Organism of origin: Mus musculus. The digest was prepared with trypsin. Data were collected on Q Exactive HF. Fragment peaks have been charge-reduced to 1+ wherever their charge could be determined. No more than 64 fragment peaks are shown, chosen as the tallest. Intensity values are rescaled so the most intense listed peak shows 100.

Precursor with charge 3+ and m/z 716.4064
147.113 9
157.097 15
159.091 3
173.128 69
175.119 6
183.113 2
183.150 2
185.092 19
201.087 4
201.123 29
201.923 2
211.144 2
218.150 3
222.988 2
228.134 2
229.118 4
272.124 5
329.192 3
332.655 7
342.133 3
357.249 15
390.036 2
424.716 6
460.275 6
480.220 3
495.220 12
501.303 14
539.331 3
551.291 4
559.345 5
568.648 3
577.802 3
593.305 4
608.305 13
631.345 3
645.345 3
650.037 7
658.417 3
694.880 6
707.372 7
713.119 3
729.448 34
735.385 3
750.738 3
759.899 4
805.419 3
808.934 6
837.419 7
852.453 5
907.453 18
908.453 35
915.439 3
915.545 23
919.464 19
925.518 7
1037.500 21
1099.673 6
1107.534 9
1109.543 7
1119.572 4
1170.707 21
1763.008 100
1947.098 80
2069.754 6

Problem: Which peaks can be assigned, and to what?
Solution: 147.113 [y1], 218.150 [y2], 460.275 [y4], 559.345 [y5], 658.417 [y6], 729.448 [y7], 915.545 [y9], 1099.673 [y11], 1170.707 [y12], 1763.008 [y18], 925.518 [y19++], 1947.098 [y20], 201.123 [b2], 1119.572 [b12], 183.113 [b2-H2O], 173.128 [a2], 157.097 [internal PS-CO], 183.150 [internal LP-CO], 185.092 [internal PS], 211.144 [internal LP], 229.118 [internal VE], 272.124 [internal SPS], 480.220 [internal PSSAH], 593.305 [internal PSSAHL]

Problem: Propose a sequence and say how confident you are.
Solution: {"SLPSPSSAHLAALSVAVVELAK": "99%"}